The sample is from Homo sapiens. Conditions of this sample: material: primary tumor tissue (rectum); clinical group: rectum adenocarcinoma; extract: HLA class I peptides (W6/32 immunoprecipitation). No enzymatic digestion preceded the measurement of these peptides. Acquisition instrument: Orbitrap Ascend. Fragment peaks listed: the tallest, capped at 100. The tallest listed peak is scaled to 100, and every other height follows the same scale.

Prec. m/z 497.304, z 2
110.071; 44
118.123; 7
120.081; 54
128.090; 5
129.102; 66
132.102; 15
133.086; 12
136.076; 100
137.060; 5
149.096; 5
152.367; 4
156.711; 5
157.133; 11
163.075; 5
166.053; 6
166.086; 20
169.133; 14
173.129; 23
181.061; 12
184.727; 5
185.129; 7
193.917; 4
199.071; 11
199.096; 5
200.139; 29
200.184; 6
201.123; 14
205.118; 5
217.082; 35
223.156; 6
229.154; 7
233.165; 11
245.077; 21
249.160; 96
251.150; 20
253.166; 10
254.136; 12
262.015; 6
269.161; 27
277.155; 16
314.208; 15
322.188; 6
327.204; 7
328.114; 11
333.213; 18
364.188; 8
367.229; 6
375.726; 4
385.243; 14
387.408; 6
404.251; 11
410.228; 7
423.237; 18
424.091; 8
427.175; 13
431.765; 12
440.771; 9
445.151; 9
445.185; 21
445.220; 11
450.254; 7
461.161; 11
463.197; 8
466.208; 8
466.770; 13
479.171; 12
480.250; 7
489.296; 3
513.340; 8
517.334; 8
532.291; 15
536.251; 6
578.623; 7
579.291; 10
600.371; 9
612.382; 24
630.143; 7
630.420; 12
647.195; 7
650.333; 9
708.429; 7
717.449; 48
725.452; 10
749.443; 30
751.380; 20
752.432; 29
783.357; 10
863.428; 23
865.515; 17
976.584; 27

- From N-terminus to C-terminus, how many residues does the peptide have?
  9 residues long.

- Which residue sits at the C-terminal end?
  Valine, written V.

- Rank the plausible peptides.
  YLSLIAKSV [near certain]

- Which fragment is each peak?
  y2 (205.118), y3 (333.213), y4 (404.251), y5 (517.334), y6 (630.420), y7 (717.449), b2 (277.155), b3 (364.188), a2 (249.160), LSL internal (314.208), SLIA internal (385.243), imm Y (136.076)